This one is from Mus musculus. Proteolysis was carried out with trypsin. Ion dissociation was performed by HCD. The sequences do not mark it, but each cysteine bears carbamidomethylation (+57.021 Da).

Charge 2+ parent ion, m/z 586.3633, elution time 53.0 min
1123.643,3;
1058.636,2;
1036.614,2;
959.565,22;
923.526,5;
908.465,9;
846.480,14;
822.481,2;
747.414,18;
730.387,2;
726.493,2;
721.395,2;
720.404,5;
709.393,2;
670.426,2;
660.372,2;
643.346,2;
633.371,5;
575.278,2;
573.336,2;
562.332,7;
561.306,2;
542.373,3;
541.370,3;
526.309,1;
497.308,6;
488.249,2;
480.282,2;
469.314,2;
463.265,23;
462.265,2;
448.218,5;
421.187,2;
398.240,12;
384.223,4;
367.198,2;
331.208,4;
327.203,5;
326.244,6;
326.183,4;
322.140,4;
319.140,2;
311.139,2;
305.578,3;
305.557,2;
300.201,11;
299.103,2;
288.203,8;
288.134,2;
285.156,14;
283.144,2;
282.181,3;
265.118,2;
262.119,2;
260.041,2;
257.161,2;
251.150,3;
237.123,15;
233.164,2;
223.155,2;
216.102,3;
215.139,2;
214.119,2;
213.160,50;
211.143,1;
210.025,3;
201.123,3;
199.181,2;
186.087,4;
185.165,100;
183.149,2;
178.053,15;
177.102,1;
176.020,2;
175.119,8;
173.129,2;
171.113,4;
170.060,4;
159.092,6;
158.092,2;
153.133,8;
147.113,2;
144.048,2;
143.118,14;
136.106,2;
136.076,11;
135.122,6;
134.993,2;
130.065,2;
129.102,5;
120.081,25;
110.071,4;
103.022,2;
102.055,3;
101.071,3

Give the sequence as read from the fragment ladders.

Precursor at m/z 586.3633 and 2+, hence neutral mass 1170.712 Da.

y fragments, read from the C-terminus, starting with one water and one proton (19.018):
y1 153.133: +134.115 = K(+6.02)
y2 300.201: +147.068 = F
y3 463.265: +163.064 = Y
y4 562.332: +99.067 = V
y5 633.371: +71.039 = A
y6 747.414: +114.043 = N
y7 846.480: +99.066 = V
y8 959.565: +113.085 = L/I
y9 1058.636: +99.071 = V
From the final y ion to the whole peptide (MH+): 113.08 = L/I

From a start of one proton (1.007), the b ions read from the N-terminal end:
b2 213.160: +212.153 = possibly L/I + V (order not shown)
b3 326.244: +113.084 = L/I

Peptide match LVLVNAVYFK[Label:13C(6)]; calc. mass 1170.711 Da. Note that the steps do not separate L from I.

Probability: 99%
Annotation:
| m/z | ion |
|---|---|
| 120.081 | Imm-F |
| 135.122 | y1-H2O |
| 136.076 | Imm-Y |
| 136.106 | y1-NH3 |
| 143.118 | int AV-CO |
| 153.133 | y1 |
| 158.092 | int NA-CO |
| 171.113 | int AV |
| 185.165 | a2 |
| 186.087 | int NA |
| 213.160 | b2 |
| 214.119 | int VN |
| 283.144 | int YF-CO |
| 285.156 | int VNA |
| 300.201 | y2 |
| 311.139 | int YF |
| 326.244 | b3 |
| 327.203 | int LVN |
| 384.223 | int VNAV |
| 398.240 | int LVNA |
| 448.218 | int NAVY |
| 463.265 | y3 |
| 480.282 | y8++ |
| 562.332 | y4 |
| 633.371 | y5 |
| 730.387 | y6-NH3 |
| 747.414 | y6 |
| 846.480 | y7 |
| 959.565 | y8 |
| 1058.636 | y9 |